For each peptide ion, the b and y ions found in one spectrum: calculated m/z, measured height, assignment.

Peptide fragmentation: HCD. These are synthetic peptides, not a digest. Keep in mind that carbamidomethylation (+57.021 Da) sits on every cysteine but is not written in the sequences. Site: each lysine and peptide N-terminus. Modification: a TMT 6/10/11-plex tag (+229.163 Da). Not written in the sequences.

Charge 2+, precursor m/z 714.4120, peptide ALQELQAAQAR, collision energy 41
[175.119,53%] y(1)
[246.156,12%] y(2)
[301.207,80%] b(1)
[374.215,8%] y(3)
[414.291,41%] b(2)
[445.252,10%] y(4)
[516.289,14%] y(5)
[542.350,46%] b(3)
[644.347,10%] y(6)
[671.393,100%] b(4)
[757.432,29%] y(7)
[784.477,36%] b(5)
[886.474,13%] y(8)
[912.535,24%] b(6)
[983.572,12%] b(7)
[1014.533,16%] y(9)
[1054.609,5%] b(8)
[1127.617,15%] y(10)
[1182.668,1%] b(9)

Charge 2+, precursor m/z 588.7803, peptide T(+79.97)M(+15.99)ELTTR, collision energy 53
[175.119,100%] y(1)
[276.167,21%] y(2)
[377.214,17%] y(3)
[411.184,6%] b(1)
[490.298,27%] y(4)
[619.341,14%] y(5)

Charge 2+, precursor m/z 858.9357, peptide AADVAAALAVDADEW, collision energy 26
[205.097,23%] y(1)
[301.207,3%] b(1)
[334.140,17%] y(2)
[449.167,9%] y(3)
[487.271,14%] b(3)
[520.204,6%] y(4)
[586.340,9%] b(4)
[635.231,11%] y(5)
[657.377,26%] b(5)
[728.414,49%] b(6)
[734.299,11%] y(6)
[799.451,100%] b(7)
[805.336,9%] y(7)
[912.535,86%] b(8)
[918.420,6%] y(8)
[983.572,74%] b(9)
[1082.641,57%] b(10)
[1197.668,17%] b(11)
[1268.705,9%] b(12)
[1383.732,11%] b(13)

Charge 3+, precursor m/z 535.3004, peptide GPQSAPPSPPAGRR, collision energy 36
[175.119,21%] y(1)
[278.669,11%] y(5)(2+)
[287.192,7%] b(1)
[327.196,55%] y(6)(2+)
[370.712,4%] y(7)(2+)
[388.242,2%] y(3)
[419.238,12%] y(8)(2+)
[467.764,58%] y(9)(2+)
[503.283,4%] y(10)(2+)
[512.303,14%] b(3)
[546.799,1%] y(11)(2+)
[556.331,21%] y(5)
[599.335,50%] b(4)
[653.384,28%] y(6)
[659.355,3%] y(13)(2+)
[670.372,100%] b(5)
[715.391,5%] b(13)(2+)
[740.416,11%] y(7)
[767.425,2%] b(6)
[837.469,30%] y(8)
[934.522,12%] y(9)
[951.510,12%] b(8)

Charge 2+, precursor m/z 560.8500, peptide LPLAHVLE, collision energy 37
[148.060,1%] y(1)
[261.145,2%] y(2)
[343.254,10%] b(1)
[381.247,47%] b(5)(2+)
[430.781,6%] b(6)(2+)
[440.307,1%] b(2)
[487.323,1%] b(7)(2+)
[553.391,11%] b(3)
[624.428,100%] b(4)
[761.487,8%] b(5)

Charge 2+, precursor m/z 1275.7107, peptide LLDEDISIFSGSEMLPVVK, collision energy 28
[343.254,1%] b(1)
[376.276,3%] y(1)
[456.338,1%] b(2)
[475.344,1%] y(2)
[571.365,2%] b(3)
[671.465,6%] y(4)
[784.549,1%] y(5)
[815.435,2%] b(5)
[915.590,1%] y(6)
[928.519,2%] b(6)
[1015.551,1%] b(7)
[1128.635,1%] b(8)
[1131.665,1%] y(8)
[1188.686,1%] y(9)
[1275.703,100%] b(9)
[1422.786,1%] y(11)
[1622.902,1%] y(13)
[1735.987,1%] y(14)
[1766.872,1%] b(14)
[1879.956,1%] b(15)

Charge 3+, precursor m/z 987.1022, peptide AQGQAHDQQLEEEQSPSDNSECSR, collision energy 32
[175.119,3%] y(1)
[262.151,3%] y(2)
[301.207,4%] b(1)
[411.725,9%] b(6)(2+)
[422.182,9%] y(3)
[429.266,4%] b(2)
[469.238,31%] b(7)(2+)
[486.287,2%] b(3)
[526.209,9%] y(9)(2+)
[533.267,42%] b(8)(2+)
[551.224,4%] y(4)
[569.725,3%] y(10)(2+)
[597.297,100%] b(9)(2+)
[614.346,11%] b(4)
[638.256,7%] y(5)
[653.839,57%] b(10)(2+)
[685.383,20%] b(5)
[718.360,68%] b(11)(2+)
[752.299,23%] y(6)
[782.881,56%] b(12)(2+)
[822.442,12%] b(6)
[847.403,59%] b(13)(2+)
[867.326,6%] y(7)
[911.432,44%] b(14)(2+)
[937.469,17%] b(7)
[954.358,6%] y(8)
[954.948,34%] b(15)(2+)
[1046.990,1%] b(17)(2+)
[1051.411,77%] y(9)
[1065.527,7%] b(8)
[1104.504,4%] b(18)(2+)
[1137.962,2%] y(19)(2+)
[1138.443,38%] y(10)
[1161.525,2%] b(19)(2+)
[1193.586,5%] b(9)
[1205.041,1%] b(20)(2+)
[1266.501,12%] y(11)
[1269.562,1%] b(21)(2+)
[1306.670,3%] b(10)
[1395.544,11%] y(12)
[1435.713,2%] b(11)
[1524.587,8%] y(13)
[1653.629,6%] y(14)
[1766.713,3%] y(15)

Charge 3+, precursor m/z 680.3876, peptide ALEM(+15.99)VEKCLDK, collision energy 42
[301.207,84%] b(1)
[376.276,100%] y(1)
[414.291,38%] b(2)
[491.303,15%] y(2)
[543.334,38%] b(3)
[561.341,12%] y(5)(2+)
[604.387,10%] y(3)
[625.863,7%] y(6)(2+)
[638.373,2%] b(7)(2+)
[675.397,10%] y(7)(2+)
[690.369,3%] b(4)
[764.417,13%] y(4)
[832.444,1%] b(10)(2+)
[1121.675,2%] y(5)

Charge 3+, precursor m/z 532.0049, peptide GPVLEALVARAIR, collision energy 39
[175.119,90%] y(1)
[287.192,30%] b(1)
[359.240,20%] y(3)
[435.288,100%] y(8)(2+)
[483.313,70%] b(3)
[596.397,50%] b(4)
[618.387,20%] b(10)(2+)
[653.906,20%] b(11)(2+)
[654.411,30%] y(12)(2+)
[710.448,30%] b(12)(2+)
[725.440,50%] b(5)
[796.477,30%] b(6)

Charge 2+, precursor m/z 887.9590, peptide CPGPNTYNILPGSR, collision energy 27
[390.201,100%] b(1)
[416.225,17%] y(4)
[693.362,17%] y(13)(2+)
[1385.717,33%] y(13)

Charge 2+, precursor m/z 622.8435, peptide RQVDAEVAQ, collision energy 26
[147.076,32%] y(1)
[218.114,29%] y(2)
[317.182,4%] y(3)
[364.716,27%] b(4)(2+)
[386.271,2%] b(1)
[400.235,2%] b(5)(2+)
[464.756,36%] b(6)(2+)
[514.290,57%] b(7)(2+)
[517.262,5%] y(5)
[549.809,100%] b(8)(2+)
[613.398,3%] b(3)
[728.425,17%] b(4)
[799.462,3%] b(5)
[928.505,20%] b(6)
[1027.573,27%] b(7)
[1098.610,34%] b(8)